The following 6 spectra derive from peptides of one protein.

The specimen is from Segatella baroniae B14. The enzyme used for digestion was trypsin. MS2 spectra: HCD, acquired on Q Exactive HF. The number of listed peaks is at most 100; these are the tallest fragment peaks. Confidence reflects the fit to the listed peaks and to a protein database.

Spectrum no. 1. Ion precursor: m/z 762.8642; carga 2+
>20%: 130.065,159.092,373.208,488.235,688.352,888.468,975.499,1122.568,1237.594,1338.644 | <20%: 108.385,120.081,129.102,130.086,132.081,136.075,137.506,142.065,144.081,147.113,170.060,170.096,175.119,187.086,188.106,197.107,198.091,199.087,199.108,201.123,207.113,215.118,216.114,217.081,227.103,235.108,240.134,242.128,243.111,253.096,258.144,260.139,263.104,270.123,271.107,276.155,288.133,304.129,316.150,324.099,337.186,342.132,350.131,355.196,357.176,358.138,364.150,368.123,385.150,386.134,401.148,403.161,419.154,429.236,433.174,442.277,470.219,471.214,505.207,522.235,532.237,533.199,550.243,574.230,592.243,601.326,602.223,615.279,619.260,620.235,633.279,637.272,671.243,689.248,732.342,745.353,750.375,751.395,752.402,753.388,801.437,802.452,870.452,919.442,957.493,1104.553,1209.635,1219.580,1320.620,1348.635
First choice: WTDFSSLSIDPEK
P(correct): 99%
Not ruled out: none
Annotation:
m/z 147.113: y1
m/z 276.155: y2
m/z 373.208: y3
m/z 488.235: y4
m/z 688.352: y6
m/z 801.437: y7
m/z 888.468: y8
m/z 975.499: y9
m/z 1122.568: y10
m/z 1237.594: y11
m/z 1338.644: y12
m/z 288.133: b2
m/z 403.161: b3
m/z 129.102: y1-H2O
m/z 130.086: y1-NH3
m/z 258.144: y2-H2O
m/z 355.196: y3-H2O
m/z 471.214: y4-NH3
m/z 870.452: y8-H2O
m/z 957.493: y9-H2O
m/z 1104.553: y10-H2O
m/z 1219.580: y11-H2O
m/z 270.123: b2-H2O
m/z 385.150: b3-H2O
m/z 260.139: a2
m/z 199.108: int PE-CO
m/z 201.123: int SL
m/z 207.113: int FS-CO
m/z 217.081: int TD
m/z 227.103: int PE
m/z 235.108: int FS
m/z 263.104: int DF
m/z 316.150: int SID
m/z 342.132: int DPE
m/z 364.150: int TDF
m/z 429.236: int LSID
m/z 120.081: Imm-F
m/z 159.092: Imm-W

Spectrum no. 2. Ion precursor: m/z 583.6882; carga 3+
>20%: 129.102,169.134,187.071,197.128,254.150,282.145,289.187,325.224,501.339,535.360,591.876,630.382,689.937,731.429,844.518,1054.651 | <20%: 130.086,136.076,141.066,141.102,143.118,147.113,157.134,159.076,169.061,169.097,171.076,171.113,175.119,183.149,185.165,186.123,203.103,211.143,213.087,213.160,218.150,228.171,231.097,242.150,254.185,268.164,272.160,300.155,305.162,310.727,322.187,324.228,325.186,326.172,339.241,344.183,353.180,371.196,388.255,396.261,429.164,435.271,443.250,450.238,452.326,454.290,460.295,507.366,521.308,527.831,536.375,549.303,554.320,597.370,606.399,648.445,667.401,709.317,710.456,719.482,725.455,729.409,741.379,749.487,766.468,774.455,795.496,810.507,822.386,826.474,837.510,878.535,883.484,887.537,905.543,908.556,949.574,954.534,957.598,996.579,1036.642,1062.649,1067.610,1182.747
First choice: EGIAPVKPILTELVAAK
P(correct): 99%
Not ruled out: none
Annotation:
m/z 147.113: y1
m/z 218.150: y2
m/z 289.187: y3
m/z 388.255: y4
m/z 501.339: y5
m/z 630.382: y6
m/z 731.429: y7
m/z 844.518: y8
m/z 957.598: y9
m/z 1054.651: y10
m/z 527.831: y10++
m/z 1182.747: y11
m/z 591.876: y11++
m/z 689.937: y13++
m/z 725.455: y14++
m/z 810.507: y16++
m/z 187.071: b2
m/z 300.155: b3
m/z 371.196: b4
m/z 905.543: b9
m/z 129.102: y1-H2O
m/z 130.086: y1-NH3
m/z 1036.642: y10-H2O
m/z 169.061: b2-H2O
m/z 282.145: b3-H2O
m/z 353.180: b4-H2O
m/z 450.238: b5-H2O
m/z 549.303: b6-H2O
m/z 774.455: b8-H2O
m/z 887.537: b9-H2O
m/z 159.076: a2
m/z 272.160: a3
m/z 141.102: int AP-CO
m/z 143.118: int GI-CO
m/z 169.097: int AP
m/z 169.134: int PV-CO
m/z 171.113: int GI
m/z 183.149: int PI-CO
m/z 185.165: int LV-CO
m/z 197.128: int PV
m/z 203.103: int TE-CO
m/z 211.143: int PI
m/z 213.087: int TE-H2O
m/z 213.160: int LV
m/z 228.171: int VK
m/z 231.097: int TE
m/z 242.150: int GIA
m/z 268.164: int APV
m/z 324.228: int PIL
m/z 325.224: int PVK
m/z 326.172: int LTE-H2O
m/z 339.241: int KPI
m/z 344.183: int LTE
m/z 396.261: int APVK
m/z 443.250: int TELV
m/z 452.326: int KPIL
m/z 535.360: int PVKPI
m/z 554.320: int PILTE
m/z 648.445: int PVKPIL
m/z 667.401: int PILTEL

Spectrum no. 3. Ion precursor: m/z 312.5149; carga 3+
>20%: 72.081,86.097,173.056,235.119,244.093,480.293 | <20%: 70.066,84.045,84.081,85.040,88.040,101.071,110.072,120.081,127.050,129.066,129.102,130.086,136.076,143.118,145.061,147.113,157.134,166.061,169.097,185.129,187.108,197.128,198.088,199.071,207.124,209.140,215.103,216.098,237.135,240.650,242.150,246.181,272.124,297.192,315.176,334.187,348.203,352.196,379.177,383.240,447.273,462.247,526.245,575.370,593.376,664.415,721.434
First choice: VDGALPHVK
P(correct): 99%
Not ruled out: none
Annotation:
m/z 147.113: y1
m/z 246.181: y2
m/z 383.240: y3
m/z 480.293: y4
m/z 240.650: y4++
m/z 593.376: y5
m/z 297.192: y5++
m/z 664.415: y6
m/z 721.434: y7
m/z 215.103: b2
m/z 272.124: b3
m/z 129.102: y1-H2O
m/z 130.086: y1-NH3
m/z 187.108: a2
m/z 101.071: int GA-CO
m/z 129.066: int GA
m/z 145.061: int DG-CO
m/z 157.134: int AL-CO
m/z 173.056: int DG
m/z 185.129: int AL
m/z 207.124: int PH-CO
m/z 209.140: int HV-CO
m/z 235.119: int PH
m/z 237.135: int HV
m/z 242.150: int GAL
m/z 244.093: int DGA
m/z 334.187: int PHV
m/z 348.203: int LPH
m/z 447.273: int LPHV
m/z 70.066: Imm-P
m/z 72.081: Imm-V
m/z 84.081: Imm-K-NH3
m/z 86.097: Imm-L/I
m/z 88.040: Imm-D
m/z 110.072: Imm-H

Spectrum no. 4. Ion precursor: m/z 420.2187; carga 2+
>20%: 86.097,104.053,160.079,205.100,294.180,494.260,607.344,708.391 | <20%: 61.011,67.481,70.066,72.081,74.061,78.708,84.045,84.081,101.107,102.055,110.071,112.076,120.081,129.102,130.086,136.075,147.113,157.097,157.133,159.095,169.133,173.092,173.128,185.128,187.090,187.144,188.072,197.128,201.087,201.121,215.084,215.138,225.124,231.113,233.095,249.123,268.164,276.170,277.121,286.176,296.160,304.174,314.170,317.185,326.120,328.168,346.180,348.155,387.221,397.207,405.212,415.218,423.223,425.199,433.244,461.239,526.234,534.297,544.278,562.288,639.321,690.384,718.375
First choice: MTLAEFK
P(correct): 99%
Not ruled out: none
Annotation:
m/z 147.113: y1
m/z 294.180: y2
m/z 423.223: y3
m/z 494.260: y4
m/z 607.344: y5
m/z 304.174: y5++
m/z 708.391: y6
m/z 233.095: b2
m/z 346.180: b3
m/z 129.102: y1-H2O
m/z 130.086: y1-NH3
m/z 276.170: y2-H2O
m/z 405.212: y3-H2O
m/z 690.384: y6-H2O
m/z 215.084: b2-H2O
m/z 328.168: b3-H2O
m/z 205.100: a2
m/z 157.133: int LA-CO
m/z 173.092: int AE-CO
m/z 185.128: int LA
m/z 187.144: int TL-CO
m/z 197.128: int TL-H2O
m/z 201.087: int AE
m/z 215.138: int TL
m/z 268.164: int TLA-H2O
m/z 286.176: int TLA
m/z 296.160: int LAE-H2O
m/z 314.170: int LAE
m/z 348.155: int AEF
m/z 415.218: int TLAE
m/z 461.239: int LAEF
m/z 74.061: Imm-T
m/z 84.045: Imm-E-H2O
m/z 84.081: Imm-K-NH3
m/z 86.097: Imm-L/I
m/z 101.107: Imm-K
m/z 102.055: Imm-E
m/z 104.053: Imm-M
m/z 120.081: Imm-F

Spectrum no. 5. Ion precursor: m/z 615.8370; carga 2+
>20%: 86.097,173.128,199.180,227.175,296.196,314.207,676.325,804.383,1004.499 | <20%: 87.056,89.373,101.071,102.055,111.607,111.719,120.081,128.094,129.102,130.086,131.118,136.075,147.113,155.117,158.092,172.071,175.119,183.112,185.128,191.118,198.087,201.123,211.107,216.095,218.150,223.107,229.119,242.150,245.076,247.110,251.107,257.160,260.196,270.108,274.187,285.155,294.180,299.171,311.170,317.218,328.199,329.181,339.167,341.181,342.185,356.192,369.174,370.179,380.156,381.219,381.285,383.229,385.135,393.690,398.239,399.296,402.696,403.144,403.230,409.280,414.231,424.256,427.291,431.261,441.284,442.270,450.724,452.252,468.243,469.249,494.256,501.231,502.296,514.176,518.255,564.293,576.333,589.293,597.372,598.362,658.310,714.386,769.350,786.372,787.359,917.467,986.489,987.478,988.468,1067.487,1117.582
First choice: LISLQSADEVR
P(correct): 99%
Not ruled out: none
Annotation:
m/z 175.119: y1
m/z 274.187: y2
m/z 403.230: y3
m/z 518.255: y4
m/z 589.293: y5
m/z 676.325: y6
m/z 804.383: y7
m/z 402.696: y7++
m/z 917.467: y8
m/z 1004.499: y9
m/z 1117.582: y10
m/z 227.175: b2
m/z 314.207: b3
m/z 427.291: b4
m/z 158.092: y1-NH3
m/z 257.160: y2-NH3
m/z 501.231: y4-NH3
m/z 658.310: y6-H2O
m/z 786.372: y7-H2O
m/z 787.359: y7-NH3
m/z 393.690: y7-H2O++
m/z 450.724: y8-NH3++
m/z 986.489: y9-H2O
m/z 987.478: y9-NH3
m/z 296.196: b3-H2O
m/z 409.280: b4-H2O
m/z 199.180: a2
m/z 399.296: a4
m/z 173.128: int IS-CO
m/z 183.112: int IS-H2O
m/z 201.123: int IS
m/z 211.107: int EV-H2O
m/z 229.119: int EV
m/z 242.150: int LQ
m/z 245.076: int DE
m/z 311.170: int SLQ-H2O
m/z 329.181: int SLQ
m/z 403.144: int SADE
m/z 86.097: Imm-L/I
m/z 101.071: Imm-Q
m/z 102.055: Imm-E

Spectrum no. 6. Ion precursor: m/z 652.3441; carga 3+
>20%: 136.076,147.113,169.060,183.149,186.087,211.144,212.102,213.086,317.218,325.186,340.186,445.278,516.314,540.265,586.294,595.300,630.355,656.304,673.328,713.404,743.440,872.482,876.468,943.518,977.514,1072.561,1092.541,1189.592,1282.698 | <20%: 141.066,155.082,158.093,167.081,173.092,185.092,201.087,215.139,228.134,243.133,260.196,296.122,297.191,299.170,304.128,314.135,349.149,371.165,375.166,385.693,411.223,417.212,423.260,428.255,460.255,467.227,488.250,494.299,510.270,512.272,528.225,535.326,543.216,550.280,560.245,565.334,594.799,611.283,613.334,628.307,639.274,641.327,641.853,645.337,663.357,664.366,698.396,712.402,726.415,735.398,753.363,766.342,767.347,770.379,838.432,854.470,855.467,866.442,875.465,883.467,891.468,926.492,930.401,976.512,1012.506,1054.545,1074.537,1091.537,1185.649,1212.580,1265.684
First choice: ANYPNIPLEAELNAQGIK
P(correct): 99%
Not ruled out: none
Annotation:
m/z 147.113: y1
m/z 260.196: y2
m/z 317.218: y3
m/z 445.278: y4
m/z 516.314: y5
m/z 630.355: y6
m/z 743.440: y7
m/z 872.482: y8
m/z 943.518: y9
m/z 1072.561: y10
m/z 1185.649: y11
m/z 1282.698: y12
m/z 641.853: y12++
m/z 698.396: y13++
m/z 186.087: b2
m/z 349.149: b3
m/z 560.245: b5
m/z 673.328: b6
m/z 770.379: b7
m/z 883.467: b8
m/z 1012.506: b9
m/z 1212.580: b11
m/z 613.334: y6-NH3
m/z 726.415: y7-NH3
m/z 854.470: y8-H2O
m/z 926.492: y9-NH3
m/z 1054.545: y10-H2O
m/z 876.468: y16-H2O++
m/z 169.060: b2-NH3
m/z 543.216: b5-NH3
m/z 656.304: b6-NH3
m/z 866.442: b8-NH3
m/z 158.093: a2
m/z 645.337: a6
m/z 855.467: a8
m/z 173.092: int EA-CO
m/z 201.087: int EA
m/z 212.102: int PN
m/z 215.139: int LE-CO
m/z 228.134: int NI
m/z 243.133: int LE
m/z 299.170: int LNA
m/z 325.186: int PNI
m/z 340.186: int PLE
m/z 371.165: int NAQG
m/z 375.166: int NYP
m/z 411.223: int PLEA
m/z 488.250: int YPNI
m/z 535.326: int PNIPL
m/z 540.265: int PLEAE
m/z 664.366: int PNIPLE
m/z 136.076: Imm-Y
Likely also present: IPDTYFAAYLK, charge 2, m/z 651.34; its peaks: b2 211.144, y3 423.260, y4 494.299, y5 565.334, y6 712.402, y7 875.465, y8 976.512, y9 1091.537

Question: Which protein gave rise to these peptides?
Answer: Endopeptidase PepO (pepO, D8DYM9).

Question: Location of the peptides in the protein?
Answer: EGIAPVKPILTELVAAK (105-121), MTLAEFK (239-245), ANYPNIPLEAELNAQGIK (246-263), LISLQSADEVR (284-294), WTDFSSLSIDPEK (413-425), VDGALPHVK (635-643).

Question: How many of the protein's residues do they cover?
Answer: Sequence coverage: 75/668 residues, 11%.